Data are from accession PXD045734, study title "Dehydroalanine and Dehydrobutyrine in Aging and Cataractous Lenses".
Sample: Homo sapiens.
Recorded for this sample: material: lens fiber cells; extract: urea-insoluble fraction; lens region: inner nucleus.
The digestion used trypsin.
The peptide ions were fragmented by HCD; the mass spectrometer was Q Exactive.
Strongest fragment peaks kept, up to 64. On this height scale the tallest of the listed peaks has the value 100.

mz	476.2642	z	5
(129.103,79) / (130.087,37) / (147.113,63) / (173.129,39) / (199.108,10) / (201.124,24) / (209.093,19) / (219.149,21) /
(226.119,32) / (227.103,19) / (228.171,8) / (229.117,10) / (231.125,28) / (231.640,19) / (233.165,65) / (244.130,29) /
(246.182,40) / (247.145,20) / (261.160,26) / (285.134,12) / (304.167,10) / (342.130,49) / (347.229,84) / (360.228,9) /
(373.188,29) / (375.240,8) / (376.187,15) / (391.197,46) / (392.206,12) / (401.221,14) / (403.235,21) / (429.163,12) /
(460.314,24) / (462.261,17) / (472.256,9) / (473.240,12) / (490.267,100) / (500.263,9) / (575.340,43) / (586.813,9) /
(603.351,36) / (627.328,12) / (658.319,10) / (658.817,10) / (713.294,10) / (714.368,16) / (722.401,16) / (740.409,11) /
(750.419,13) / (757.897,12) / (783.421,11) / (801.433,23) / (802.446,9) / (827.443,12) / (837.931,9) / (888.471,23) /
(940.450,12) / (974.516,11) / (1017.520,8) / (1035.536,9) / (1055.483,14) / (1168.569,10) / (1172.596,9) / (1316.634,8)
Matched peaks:
y1: 147.113
y2: 246.182
y3: 347.229
y4: 460.314
y5: 575.340
y7: 801.433
y7^2: 401.221
y8: 888.471
y9: 1035.536
y10: 1172.596
y13^2: 757.897
b2: 244.130
b3: 391.197
b4: 490.267
b5: 603.351
b6: 750.419
y1-H2O: 129.103
y1-NH3: 130.087
y2-H2O: 228.171
y7-H2O: 783.421
y9-H2O: 1017.520
b2-H2O: 226.119
b2-NH3: 227.103
b3-H2O: 373.188
b4-H2O: 472.256
b4-NH3: 473.240
internal TV-CO: 173.129
internal TV: 201.124
internal FV-CO: 219.149
internal LD: 229.117
internal IF-CO: 233.165
internal FV: 247.145
internal IF: 261.160
internal HF: 285.134
internal PED: 342.130
internal FVI: 360.228
internal KFV: 375.240
internal FLD: 376.187
internal SPED: 429.163
internal KHFS: 500.263
Possible peptides:
- DKFVIFLDVKHFSPEDLTVK | 99%
Chemical formula: C113H173N25O31 | Precursor mass error: +4.9 ppm | Matched intensity: 78% | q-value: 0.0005 | Source protein: Alpha-crystallin A chain (CRYAA, P02489) | Neutral mass: 2376.285 Da